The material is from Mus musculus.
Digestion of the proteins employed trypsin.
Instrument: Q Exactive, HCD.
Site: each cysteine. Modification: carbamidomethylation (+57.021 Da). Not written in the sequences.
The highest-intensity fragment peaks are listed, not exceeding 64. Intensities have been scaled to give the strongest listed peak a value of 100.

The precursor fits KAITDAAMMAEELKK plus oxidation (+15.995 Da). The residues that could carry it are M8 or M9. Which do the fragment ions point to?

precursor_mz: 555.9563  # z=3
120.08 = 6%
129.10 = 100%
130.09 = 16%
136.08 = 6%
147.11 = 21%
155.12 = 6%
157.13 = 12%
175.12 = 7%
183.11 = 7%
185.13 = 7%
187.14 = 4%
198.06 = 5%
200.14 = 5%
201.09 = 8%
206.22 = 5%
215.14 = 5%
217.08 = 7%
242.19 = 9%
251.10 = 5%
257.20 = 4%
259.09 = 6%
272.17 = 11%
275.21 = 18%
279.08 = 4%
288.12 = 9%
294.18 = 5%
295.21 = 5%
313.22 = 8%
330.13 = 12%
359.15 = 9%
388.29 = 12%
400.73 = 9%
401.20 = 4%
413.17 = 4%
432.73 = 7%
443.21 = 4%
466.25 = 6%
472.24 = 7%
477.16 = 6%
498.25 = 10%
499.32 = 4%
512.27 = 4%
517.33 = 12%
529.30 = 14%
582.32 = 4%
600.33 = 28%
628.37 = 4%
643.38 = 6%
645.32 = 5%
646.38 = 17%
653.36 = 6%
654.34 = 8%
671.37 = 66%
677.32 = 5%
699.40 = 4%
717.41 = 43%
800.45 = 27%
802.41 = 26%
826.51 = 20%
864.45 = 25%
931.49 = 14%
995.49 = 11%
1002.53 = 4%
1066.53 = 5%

The modification is on M9: KAITDAAMM[+15.9949]AEELKK. M9 fits y7(2+) at 432.73, b8 at 802.41 and y7 at 864.45; the alternative, M8, fails to.

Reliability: very high
Peak annotations: y1 (147.11), y2 (275.21), y3 (388.29), y4 (517.33), y5 (646.38), y6 (717.41), y7 (864.45), y7(2+) (432.73), y8 (995.49), y8(2+) (498.25), y9 (1066.53), y12(2+) (677.32), b2 (200.14), b3 (313.22), b5 (529.30), b6 (600.33), b7 (671.37), b8 (802.41), y1-H2O (129.10), y1-NH3 (130.09), y2-H2O (257.20), y4-H2O (499.32), y5-H2O (628.37), y6-H2O (699.40), y7-CH4SO (800.45), y7-CH4SO(2+) (400.73), y8-CH4SO (931.49), y8-CH4SO(2+) (466.25), y9-CH4SO (1002.53), y12-CH4SO(2+) (645.32), b2-NH3 (183.11), b3-H2O (295.21), b5-NH3 (512.27), b6-H2O (582.32), b7-H2O (653.36), b7-NH3 (654.34), a7 (643.38), internal AI-CO (157.13), internal AI (185.13), internal IT-CO (187.14), internal AE (201.09), internal IT (215.14), internal TD (217.08), internal LK (242.19), internal EE (259.09), internal MM[+15.9949] (279.08), internal TDA (288.12), internal AEE (330.13), internal TDAA (359.15), internal AITD (401.20), internal AEEL (443.21), internal M[+15.9949]AEE (477.16)